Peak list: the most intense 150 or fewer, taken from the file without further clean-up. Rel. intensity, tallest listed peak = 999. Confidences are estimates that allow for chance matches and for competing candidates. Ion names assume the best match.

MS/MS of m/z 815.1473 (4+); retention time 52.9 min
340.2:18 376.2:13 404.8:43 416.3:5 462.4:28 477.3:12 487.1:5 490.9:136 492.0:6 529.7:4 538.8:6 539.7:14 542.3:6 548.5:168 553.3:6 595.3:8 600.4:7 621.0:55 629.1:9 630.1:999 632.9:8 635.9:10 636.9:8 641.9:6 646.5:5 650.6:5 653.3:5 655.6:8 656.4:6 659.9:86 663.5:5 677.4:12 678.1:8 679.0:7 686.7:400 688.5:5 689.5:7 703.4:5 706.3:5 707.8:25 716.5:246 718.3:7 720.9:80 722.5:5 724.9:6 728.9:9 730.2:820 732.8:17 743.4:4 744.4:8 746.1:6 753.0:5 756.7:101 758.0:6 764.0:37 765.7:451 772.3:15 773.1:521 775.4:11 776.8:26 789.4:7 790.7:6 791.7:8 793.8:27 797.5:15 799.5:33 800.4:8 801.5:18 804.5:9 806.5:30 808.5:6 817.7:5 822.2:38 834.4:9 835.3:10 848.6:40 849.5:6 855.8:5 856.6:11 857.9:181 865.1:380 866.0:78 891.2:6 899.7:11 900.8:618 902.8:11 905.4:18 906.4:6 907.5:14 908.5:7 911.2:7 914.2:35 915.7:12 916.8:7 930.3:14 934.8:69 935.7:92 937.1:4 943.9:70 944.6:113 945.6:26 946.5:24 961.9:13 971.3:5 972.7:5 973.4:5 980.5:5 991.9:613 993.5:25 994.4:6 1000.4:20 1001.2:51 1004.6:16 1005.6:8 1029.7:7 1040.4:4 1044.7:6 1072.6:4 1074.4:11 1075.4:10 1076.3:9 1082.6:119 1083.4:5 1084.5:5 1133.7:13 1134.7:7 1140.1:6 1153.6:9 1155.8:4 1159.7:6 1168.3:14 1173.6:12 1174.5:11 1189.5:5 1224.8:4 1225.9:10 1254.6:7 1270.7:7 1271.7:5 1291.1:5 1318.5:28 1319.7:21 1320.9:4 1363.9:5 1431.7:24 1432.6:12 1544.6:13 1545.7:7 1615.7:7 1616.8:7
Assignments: y4 2+ at 404.8; y5 2+ +D at 462.4; y6 2+ +G at 490.9; y7 2+ +D at 548.5; y8 2+ +Y at 630.1; y9 2+ +I at 686.7; y10 2+ +S at 730.2; y11 2+ +A at 765.7; y12 2+ +L at 822.2; y13 2+ +A at 857.9; y14 2+ +L at 914.2; b11 at 1318.5; b11 2+ at 659.9; b12 +L at 1431.7; b12 2+ at 716.5; b13 2+ +L at 773.1; b15 2+ +AL at 865.1; b16 2+ +A at 900.8; b17 2+ +S at 943.9; b18 2+ +I at 1000.4; y10-H2O 2+ at 720.9; y13-H2O 2+ at 848.6; b13-H2O 2+ at 764.0; b17-H2O 2+ at 934.8; b18-H2O 2+ or b18-NH3 2+ at 991.9; b11 M+1 at 1319.7; b12 M+1 at 1432.6
Sequence: [+42.0106]-SSEDREAQEDELLALASIYDGDEFRK[+229.1629]
Match probability: 99%
Mods: acetylation on the N-terminus and a TMT 6/10/11-plex tag on K26
Formula: C136[13C]4H218N35[15N]O53
Precursor mass error: +0.8 ppm
Explained intensity: 78%
Backbone bonds with an ion: 12 of 25
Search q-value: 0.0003
Protein match: E3 ubiquitin-protein ligase RNF14 (RNF14, Q9UBS8)
Position in protein: 2-27
Residues the ladder does not order: S1-E11, E23-K26

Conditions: Organism(s): Homo sapiens. The sample: material: cell line lysate. Proteins were subjected to digestion with trypsin. Instrument = Orbitrap Fusion; fragmentation = CID. Low-resolution MS/MS; allow 0.5 m/z on fragment masses.